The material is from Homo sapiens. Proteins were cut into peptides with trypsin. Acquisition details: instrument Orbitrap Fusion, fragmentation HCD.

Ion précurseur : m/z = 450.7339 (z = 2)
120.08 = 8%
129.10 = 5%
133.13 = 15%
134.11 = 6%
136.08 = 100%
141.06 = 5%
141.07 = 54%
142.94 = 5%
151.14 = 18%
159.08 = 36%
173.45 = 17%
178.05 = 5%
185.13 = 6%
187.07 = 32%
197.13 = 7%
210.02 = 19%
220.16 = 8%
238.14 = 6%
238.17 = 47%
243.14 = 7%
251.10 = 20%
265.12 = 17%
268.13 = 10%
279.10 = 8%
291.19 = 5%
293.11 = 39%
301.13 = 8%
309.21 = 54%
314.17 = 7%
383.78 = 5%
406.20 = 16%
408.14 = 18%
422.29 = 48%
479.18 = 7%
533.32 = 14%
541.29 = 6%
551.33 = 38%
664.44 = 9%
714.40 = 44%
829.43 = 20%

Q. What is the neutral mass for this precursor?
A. Taking the proton mass 1.00728 off the m/z and then multiplying by 2 gives 899.453 Da.

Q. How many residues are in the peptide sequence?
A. 8 residues long.

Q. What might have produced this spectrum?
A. ADYEIASK(+4)
P(correct): 99%

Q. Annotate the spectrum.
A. Imm-Y = 136.08, y3 = 309.21, y4 = 422.29, y2 = 238.17, y6 = 714.40, int. YE = 293.11, y5 = 551.33, a2 = 159.08, b2 = 187.07, y7 = 829.43, int. DY-28 = 251.10, y1 = 151.14, int. DYE = 408.14, int. YE-28 = 265.12, int. YEI = 406.20, y1-18 = 133.13, y5-18 = 533.32, y2-18 = 220.16, int. DY = 279.10, int. EI = 243.14, b4 = 479.18, int. EIA = 314.17, int. IA = 185.13, y1-17 = 134.11

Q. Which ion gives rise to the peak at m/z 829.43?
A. The m/z 829.43 peak is y7, meaning the last 7 residues (DYEIASK), charge 1+.

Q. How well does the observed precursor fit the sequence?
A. Theory gives m/z 450.7342; the error is then -0.6 ppm.